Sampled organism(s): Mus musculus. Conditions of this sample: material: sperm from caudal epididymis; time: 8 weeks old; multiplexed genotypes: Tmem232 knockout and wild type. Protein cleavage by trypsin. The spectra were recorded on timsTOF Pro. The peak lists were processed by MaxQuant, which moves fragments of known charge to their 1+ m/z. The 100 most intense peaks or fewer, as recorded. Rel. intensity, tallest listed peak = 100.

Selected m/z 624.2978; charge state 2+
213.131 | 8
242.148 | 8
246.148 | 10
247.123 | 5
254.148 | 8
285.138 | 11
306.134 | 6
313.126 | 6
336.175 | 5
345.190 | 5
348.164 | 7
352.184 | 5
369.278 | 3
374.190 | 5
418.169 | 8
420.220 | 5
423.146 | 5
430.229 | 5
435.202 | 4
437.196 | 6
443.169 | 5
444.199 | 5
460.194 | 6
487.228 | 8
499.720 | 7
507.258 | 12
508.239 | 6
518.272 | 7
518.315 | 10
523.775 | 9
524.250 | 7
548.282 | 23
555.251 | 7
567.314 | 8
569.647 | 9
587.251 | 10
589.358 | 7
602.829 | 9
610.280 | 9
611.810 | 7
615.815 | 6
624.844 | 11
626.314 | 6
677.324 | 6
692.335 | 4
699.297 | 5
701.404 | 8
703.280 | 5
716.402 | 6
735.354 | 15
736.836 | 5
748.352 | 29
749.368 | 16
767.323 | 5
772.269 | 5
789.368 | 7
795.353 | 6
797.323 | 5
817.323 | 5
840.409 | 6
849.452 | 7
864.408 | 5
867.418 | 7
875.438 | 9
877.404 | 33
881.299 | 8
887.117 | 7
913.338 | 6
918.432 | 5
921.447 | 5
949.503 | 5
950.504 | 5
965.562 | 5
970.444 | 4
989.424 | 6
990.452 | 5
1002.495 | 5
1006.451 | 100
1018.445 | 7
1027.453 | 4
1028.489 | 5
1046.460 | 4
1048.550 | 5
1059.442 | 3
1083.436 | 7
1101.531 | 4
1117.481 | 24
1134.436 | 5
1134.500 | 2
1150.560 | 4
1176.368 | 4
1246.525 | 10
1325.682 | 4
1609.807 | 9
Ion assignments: [(242.148, "b2"), (418.169, "y3-NH3"), (435.202, "y3"), (548.282, "y4"), (677.324, "y5"), (748.352, "y6"), (877.404, "y7"), (989.424, "y8-NH3"), (1006.451, "y8"), (1117.481, "y9-NH3"), (1134.500, "y9")]
Ranking:
#1 LQEEAEIMER | 0.99
Molecular formula: C51H86N14O20S; Monoisotopic mass: 1246.5864 Da; Mass error: -4.2 ppm; Bonds covered: 7 of 9; Source protein: Dynein, axonemal, heavy chain 10 (Dnah10, D3YYQ8); Location: 3426-3435; Stretches of unproven order: M8-R10